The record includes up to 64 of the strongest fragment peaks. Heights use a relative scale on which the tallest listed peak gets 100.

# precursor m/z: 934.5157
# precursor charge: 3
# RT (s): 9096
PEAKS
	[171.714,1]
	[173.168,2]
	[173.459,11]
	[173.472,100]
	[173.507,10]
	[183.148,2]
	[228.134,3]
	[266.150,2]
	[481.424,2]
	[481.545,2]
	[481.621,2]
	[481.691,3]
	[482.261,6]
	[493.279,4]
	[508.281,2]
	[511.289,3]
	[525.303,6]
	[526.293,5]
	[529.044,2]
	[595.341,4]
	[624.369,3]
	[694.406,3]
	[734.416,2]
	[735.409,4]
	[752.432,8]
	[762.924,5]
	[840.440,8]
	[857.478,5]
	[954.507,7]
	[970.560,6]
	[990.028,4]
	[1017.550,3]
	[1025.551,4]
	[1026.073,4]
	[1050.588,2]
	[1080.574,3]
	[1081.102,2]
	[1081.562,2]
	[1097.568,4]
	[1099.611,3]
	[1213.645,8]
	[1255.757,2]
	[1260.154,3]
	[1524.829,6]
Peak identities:
ion	m/z
y4+	482.261
y5+ +I	595.341
y6+ +V	694.406
y7+ +Y	857.478
y8+ +L	970.560
y9+ +E	1099.611
y10+ +N	1213.645
y13+ +PTL	1524.829
y13++	762.924
y18++	1025.551
b2+ +LN	228.134
b5+ +PSV	511.289
b6+ +L	624.369
b7+ +Q	752.432
y7-NH3+	840.440
y19-H2O++	1080.574
b5-H2O+	493.279
b7-H2O+	734.416
b7-NH3+	735.409
int(PSVLQ)	525.303
Assignment: LNPSVLQPILSDPTLNELYVISTFK (very high)
Theoretical neutral mass: 2800.5262 Da
Bonds covered: 12 of 24
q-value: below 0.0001
Neutral mass: 2800.525 Da
Stretches of unproven order: L1-N2, P3-V5, P8-D12, P13-L15, S22-K25

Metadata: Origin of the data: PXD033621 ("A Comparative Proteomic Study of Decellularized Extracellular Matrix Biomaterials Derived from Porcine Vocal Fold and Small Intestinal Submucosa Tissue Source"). The origin of the sample is Sus scrofa. Protein cleavage by trypsin. The mass spectrometer used for acquisition was Orbitrap Fusion.